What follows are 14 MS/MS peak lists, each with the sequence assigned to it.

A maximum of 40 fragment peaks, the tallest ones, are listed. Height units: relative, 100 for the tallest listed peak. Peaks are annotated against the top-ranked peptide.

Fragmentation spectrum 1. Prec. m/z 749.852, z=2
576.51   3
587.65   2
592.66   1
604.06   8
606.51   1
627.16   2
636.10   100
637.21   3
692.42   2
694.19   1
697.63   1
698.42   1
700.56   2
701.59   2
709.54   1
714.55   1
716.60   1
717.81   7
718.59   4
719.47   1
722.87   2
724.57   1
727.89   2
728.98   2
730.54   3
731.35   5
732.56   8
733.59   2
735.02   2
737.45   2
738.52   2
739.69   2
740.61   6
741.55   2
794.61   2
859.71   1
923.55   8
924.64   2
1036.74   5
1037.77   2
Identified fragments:
* 923.55 = y8
* 1036.74 = y9
* 636.10 = y11 2+
* 576.51 = b5
* 924.64 = y8 isotope
* 1037.77 = y9 isotope
Likeliest peptide: LDPHIEEQM[Oxidation]ASGR [probable]

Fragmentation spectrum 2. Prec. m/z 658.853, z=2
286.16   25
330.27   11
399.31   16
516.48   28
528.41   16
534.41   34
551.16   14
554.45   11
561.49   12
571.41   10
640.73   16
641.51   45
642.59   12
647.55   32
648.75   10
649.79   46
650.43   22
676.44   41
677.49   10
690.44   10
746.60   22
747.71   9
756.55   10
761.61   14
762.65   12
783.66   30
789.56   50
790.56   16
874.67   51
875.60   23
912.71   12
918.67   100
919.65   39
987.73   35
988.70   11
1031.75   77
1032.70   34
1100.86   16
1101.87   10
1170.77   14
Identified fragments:
* 534.41 = y4
* 647.55 = y5
* 746.60 = y6
* 874.67 = y7
* 987.73 = y8
* 1100.86 = y9
* 551.16 = y9 2+
* 330.27 = b3
* 571.41 = b5
* 783.66 = b7
* 912.71 = b8
* 1170.77 = b10
* 516.48 = y4-H2O
* 554.45 = b5-NH3
* 649.79 = parent-H2O 2+
* 747.71 = y6 isotope
* 875.60 = y7 isotope
* 988.70 = y8 isotope
* 1101.87 = y9 isotope
Likeliest peptide: SEILQVLEEEK [secure]

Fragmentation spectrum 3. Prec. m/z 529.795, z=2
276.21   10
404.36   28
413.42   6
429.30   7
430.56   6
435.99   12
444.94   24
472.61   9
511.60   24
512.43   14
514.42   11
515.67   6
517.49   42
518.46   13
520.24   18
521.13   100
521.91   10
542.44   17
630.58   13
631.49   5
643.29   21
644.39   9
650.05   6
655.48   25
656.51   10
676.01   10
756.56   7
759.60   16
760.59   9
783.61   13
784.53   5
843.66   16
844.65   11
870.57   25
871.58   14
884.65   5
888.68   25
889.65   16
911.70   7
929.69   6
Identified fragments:
* 276.21 = y2
* 404.36 = y3
* 517.49 = y4
* 630.58 = y5
* 759.60 = y6
* 888.68 = y7
* 444.94 = y7 2+
* 429.30 = b4
* 542.44 = b5
* 655.48 = b6
* 783.61 = b7
* 884.65 = b8
* 870.57 = y7-H2O
* 514.42 = a5
* 521.13 = parent-H2O 2+
* 518.46 = y4 isotope
* 631.49 = y5 isotope
* 656.51 = b6 isotope
* 760.59 = y6 isotope
* 784.53 = b7 isotope
* 889.65 = y7 isotope
Likeliest peptide: AVEELIQTR [secure]

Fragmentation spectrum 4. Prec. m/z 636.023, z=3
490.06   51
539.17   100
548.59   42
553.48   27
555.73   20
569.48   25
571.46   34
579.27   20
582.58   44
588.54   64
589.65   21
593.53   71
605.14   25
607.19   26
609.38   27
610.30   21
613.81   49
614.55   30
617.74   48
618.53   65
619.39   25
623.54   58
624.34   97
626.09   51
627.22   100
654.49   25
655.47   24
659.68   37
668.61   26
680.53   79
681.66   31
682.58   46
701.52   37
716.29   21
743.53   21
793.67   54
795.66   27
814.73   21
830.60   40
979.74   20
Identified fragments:
* 593.53 = y5
* 680.53 = y6
* 793.67 = y7
* 979.74 = y9
* 539.17 = y10 2+
* 582.58 = y11 2+
* 668.61 = y13 2+
* 571.46 = b5
* 743.53 = b7
* 830.60 = b8
* 716.29 = y14-H2O 2+
* 553.48 = b5-H2O
* 654.49 = b6-H2O
* 548.59 = b11-H2O 2+
* 605.14 = b12-H2O 2+
* 681.66 = y6 isotope
Likeliest peptide: EITNLTASPSVISGYLLK [probable]

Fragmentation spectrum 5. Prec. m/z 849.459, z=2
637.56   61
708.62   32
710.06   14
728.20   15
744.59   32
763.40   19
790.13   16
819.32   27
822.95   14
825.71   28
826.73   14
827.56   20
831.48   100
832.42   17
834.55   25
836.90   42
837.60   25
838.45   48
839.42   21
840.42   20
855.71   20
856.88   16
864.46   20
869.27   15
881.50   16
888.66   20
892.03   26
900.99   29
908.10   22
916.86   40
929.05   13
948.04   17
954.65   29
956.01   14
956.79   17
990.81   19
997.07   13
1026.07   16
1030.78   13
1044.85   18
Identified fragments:
* 637.56 = y5
* 708.62 = y6
* 855.71 = y7
* 954.65 = y8
* 744.59 = b7
* 990.81 = b9
* 825.71 = b8-H2O
* 826.73 = b8-H2O isotope
Likeliest peptide: LMAVESLVFAPFFAR [probable]

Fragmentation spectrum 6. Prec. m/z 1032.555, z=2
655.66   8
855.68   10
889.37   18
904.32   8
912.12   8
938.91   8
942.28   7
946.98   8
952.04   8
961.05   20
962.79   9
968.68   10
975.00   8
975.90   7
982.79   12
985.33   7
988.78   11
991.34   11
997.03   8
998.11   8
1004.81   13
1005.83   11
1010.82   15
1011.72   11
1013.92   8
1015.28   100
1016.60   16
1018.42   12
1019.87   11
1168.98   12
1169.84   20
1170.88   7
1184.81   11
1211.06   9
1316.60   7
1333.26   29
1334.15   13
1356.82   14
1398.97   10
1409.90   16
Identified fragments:
* 655.66 = y6
* 855.68 = y8
* 968.68 = y9
* 1184.81 = y11
* 1398.97 = y13
* 1409.90 = b12
* 942.28 = y17-H2O 2+
Likeliest peptide: YSWTQTLSELTVQIPVAK [probable]

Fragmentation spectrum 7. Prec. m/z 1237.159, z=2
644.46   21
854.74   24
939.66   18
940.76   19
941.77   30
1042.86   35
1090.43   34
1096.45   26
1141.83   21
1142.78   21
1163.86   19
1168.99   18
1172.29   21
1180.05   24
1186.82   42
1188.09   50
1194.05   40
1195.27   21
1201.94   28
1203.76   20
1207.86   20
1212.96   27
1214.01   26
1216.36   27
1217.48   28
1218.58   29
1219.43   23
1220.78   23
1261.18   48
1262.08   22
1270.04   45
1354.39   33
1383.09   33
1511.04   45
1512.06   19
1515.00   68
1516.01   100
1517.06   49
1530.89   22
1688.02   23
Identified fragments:
* 644.46 = y6
* 854.74 = y8
* 941.77 = y9
* 1042.86 = y10
* 1141.83 = y11
* 1212.96 = y12
* 1270.04 = y13
* 1383.09 = y14
* 1511.04 = y16
* 1186.82 = b13-H2O
* 1515.00 = b17-H2O
* 1512.06 = y16 isotope
Likeliest peptide: LTTSSSSSIVGALGAVTSPLPQGSQK [probable]

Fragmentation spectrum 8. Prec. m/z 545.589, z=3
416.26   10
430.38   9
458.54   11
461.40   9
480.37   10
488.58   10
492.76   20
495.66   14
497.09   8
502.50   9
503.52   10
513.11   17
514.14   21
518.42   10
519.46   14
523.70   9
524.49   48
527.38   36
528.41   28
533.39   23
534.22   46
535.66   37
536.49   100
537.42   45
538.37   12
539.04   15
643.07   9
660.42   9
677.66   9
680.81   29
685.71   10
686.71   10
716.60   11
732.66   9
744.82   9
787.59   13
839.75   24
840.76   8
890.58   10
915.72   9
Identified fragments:
* 416.26 = y4
* 488.58 = y9 2+
* 660.42 = b6
* 744.82 = b14 2+ or y14 2+
Likeliest peptide: M[Oxidation]QDGIVATSYHPGDK [probable]

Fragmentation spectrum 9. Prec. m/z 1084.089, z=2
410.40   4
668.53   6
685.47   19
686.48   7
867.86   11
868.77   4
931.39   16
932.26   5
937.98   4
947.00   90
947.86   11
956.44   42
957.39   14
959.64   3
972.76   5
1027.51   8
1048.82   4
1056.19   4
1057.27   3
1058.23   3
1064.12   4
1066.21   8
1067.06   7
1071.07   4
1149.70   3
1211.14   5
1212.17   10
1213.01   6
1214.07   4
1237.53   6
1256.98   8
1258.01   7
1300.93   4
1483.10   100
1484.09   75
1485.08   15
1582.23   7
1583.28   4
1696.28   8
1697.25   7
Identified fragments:
* 959.64 = y8
* 1256.98 = y11
* 1483.10 = y13
* 1582.23 = y14
* 1696.28 = y15
* 947.00 = y17 2+
* 685.47 = b6
* 668.53 = b6-NH3
* 686.48 = b6 isotope
* 1258.01 = y11 isotope
* 1484.09 = y13 isotope
* 1583.28 = y14 isotope
* 1697.25 = y15 isotope
Likeliest peptide: FQPVNVPEPTVDETIQILK [probable]

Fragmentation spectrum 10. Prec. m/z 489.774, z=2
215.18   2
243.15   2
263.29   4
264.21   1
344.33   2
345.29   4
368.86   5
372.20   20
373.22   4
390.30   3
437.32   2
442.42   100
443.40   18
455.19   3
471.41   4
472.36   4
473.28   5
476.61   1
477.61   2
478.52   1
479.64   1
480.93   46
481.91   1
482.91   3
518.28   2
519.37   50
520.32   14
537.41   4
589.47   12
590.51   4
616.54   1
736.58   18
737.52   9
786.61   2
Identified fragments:
* 345.29 = y3
* 442.42 = y4
* 589.47 = y5
* 736.58 = y6
* 368.86 = y6 2+
* 243.15 = b2
* 390.30 = b3
* 537.41 = b4
* 372.20 = b3-H2O
* 519.37 = b4-H2O
* 215.18 = a2
* 480.93 = parent-H2O 2+
* 373.22 = b3-H2O isotope
* 443.40 = y4 isotope
* 520.32 = b4-H2O isotope
* 590.51 = y5 isotope
* 737.52 = y6 isotope
Likeliest peptide: ELFFPGLR [secure]

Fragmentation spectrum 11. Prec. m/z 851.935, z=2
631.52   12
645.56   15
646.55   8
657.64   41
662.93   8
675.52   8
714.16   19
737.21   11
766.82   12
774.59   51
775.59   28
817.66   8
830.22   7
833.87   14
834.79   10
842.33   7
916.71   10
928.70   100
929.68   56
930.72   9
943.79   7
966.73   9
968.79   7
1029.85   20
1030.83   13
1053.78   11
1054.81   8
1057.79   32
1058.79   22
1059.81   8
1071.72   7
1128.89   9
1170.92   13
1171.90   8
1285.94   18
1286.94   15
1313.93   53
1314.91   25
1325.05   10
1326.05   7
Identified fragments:
* 631.52 = y5
* 966.73 = y8
* 1053.78 = y9
* 1313.93 = y11
* 657.64 = y11 2+
* 714.16 = y12 2+
* 1054.81 = y9 isotope
Likeliest peptide: EFLPYSTAYLELEK [probable]

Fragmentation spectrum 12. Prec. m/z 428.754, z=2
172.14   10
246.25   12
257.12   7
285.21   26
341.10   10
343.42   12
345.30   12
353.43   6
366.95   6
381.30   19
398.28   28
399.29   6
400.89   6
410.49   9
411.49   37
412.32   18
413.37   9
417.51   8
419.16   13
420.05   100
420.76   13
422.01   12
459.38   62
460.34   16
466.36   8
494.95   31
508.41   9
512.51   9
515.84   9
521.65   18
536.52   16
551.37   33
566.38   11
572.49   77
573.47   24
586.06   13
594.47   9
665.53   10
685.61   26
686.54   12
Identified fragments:
* 246.25 = y2
* 345.30 = y3
* 459.38 = y4
* 572.49 = y5
* 685.61 = y6
* 343.42 = y6 2+
* 172.14 = b2
* 285.21 = b3
* 398.28 = b4
* 512.51 = b5
* 381.30 = b4-NH3
* 594.47 = b6-NH3
* 665.53 = b7-NH3
* 257.12 = a3
* 420.05 = parent-H2O 2+
* 399.29 = b4 isotope
* 460.34 = y4 isotope
* 573.47 = y5 isotope
* 686.54 = y6 isotope
Likeliest peptide: GNLLNVAR [secure]

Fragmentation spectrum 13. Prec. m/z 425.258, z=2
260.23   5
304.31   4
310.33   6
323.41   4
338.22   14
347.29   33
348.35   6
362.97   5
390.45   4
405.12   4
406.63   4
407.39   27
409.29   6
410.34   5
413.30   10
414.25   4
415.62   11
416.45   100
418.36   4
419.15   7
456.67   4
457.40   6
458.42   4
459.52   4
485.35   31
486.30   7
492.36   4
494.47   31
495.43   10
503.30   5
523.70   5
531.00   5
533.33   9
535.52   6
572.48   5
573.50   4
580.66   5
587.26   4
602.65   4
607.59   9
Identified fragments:
* 260.23 = y2
* 347.29 = y3
* 494.47 = y4
* 607.59 = y5
* 503.30 = b4
* 338.22 = b3-H2O
* 485.35 = b4-H2O
* 572.48 = b5-H2O
* 416.45 = parent-H2O 2+
* 486.30 = b4-H2O isotope
* 495.43 = y4 isotope
Likeliest peptide: ELIFSIK [probable]

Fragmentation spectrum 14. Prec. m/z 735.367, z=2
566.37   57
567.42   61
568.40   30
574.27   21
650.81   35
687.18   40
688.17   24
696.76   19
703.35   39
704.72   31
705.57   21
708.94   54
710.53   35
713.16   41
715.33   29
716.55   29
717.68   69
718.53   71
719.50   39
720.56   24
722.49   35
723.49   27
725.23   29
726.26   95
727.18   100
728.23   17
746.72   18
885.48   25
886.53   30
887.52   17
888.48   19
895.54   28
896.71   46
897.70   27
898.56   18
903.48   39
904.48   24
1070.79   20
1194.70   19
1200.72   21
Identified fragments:
* 1200.72 = y10
* 726.26 = parent-H2O 2+
Likeliest peptide: VAVDDQVENVEPR [probable]

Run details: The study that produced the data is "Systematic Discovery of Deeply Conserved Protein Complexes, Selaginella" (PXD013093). The sample comes from Selaginella moellendorffii. The digestion used trypsin. Which instrument? Orbitrap Fusion Lumos. Fragments were measured at unit resolution, so match them within 0.5 m/z.